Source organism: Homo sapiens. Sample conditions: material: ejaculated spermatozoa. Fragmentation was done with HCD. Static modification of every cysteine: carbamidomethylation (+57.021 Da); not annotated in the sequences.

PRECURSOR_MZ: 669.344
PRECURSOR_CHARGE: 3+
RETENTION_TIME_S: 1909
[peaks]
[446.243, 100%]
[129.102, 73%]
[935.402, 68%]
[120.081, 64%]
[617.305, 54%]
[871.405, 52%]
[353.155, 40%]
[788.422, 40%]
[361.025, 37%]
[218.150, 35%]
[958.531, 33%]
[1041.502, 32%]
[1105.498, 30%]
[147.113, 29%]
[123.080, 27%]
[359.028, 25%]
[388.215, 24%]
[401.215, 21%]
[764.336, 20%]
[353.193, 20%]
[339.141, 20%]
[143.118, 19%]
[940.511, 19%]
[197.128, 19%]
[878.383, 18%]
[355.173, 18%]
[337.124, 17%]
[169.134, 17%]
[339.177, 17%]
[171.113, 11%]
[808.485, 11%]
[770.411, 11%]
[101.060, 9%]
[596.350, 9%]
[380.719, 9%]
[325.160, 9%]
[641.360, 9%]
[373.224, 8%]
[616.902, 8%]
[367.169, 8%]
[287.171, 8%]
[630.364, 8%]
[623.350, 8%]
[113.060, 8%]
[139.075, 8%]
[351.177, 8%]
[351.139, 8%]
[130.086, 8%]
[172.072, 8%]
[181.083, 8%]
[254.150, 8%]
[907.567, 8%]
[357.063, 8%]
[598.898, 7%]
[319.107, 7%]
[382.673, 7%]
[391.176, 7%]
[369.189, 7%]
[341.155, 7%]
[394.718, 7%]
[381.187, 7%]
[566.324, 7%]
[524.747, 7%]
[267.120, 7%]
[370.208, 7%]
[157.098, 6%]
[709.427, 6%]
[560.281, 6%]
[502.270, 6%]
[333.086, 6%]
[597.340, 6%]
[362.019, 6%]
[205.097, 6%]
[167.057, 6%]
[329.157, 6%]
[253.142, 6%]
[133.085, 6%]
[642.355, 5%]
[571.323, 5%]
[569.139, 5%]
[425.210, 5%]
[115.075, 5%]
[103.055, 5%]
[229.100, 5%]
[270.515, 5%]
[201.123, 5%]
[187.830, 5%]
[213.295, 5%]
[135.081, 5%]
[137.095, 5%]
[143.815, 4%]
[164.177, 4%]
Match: ASKTPVGFIGLGNM[Oxidation]GNPMAK (secure, 99%)
Elemental formula: C87H144N24O26S2; Calculated monoisotopic mass: 2005.0125 Da; Explained intensity: 62%; Organism: Homo sapiens; Measured neutral mass: 2005.010 Da; Stretches of unproven order: A1-K3, P5-G7, P17-M18
Peak assignments: 120.081: imm. F, 129.102: y1-H2O+, 130.086: y1-NH3+, 143.118: int IG-CO, 147.113: y1+, 157.098: int VG, 169.134: int PV-CO, 171.113: int IG, 172.072: int GN, 197.128: int PV, 201.123: y2-NH3+, 205.097: int GF, 218.150: y2+, 229.100: int PM, 254.150: int PVG, 287.171: b3+, 319.107: int GNM[Oxidation], 370.208: b4-H2O+, 382.673: y7++, 388.215: b4+, 394.718: b8++, 401.215: int PVGF, 446.243: y4+, 524.747: y10++, 560.281: y5+, 566.324: b6-H2O+, 571.323: int PVGFIG, 617.305: y6+, 623.350: b7-H2O+, 641.360: b7+, 764.336: y7+, 770.411: b8-H2O+, 788.422: b8+, 871.405: y9-CH4SO+, 878.383: y8+, 935.402: y9+, 940.511: b10-H2O+, 958.531: b10+, 1105.498: y11+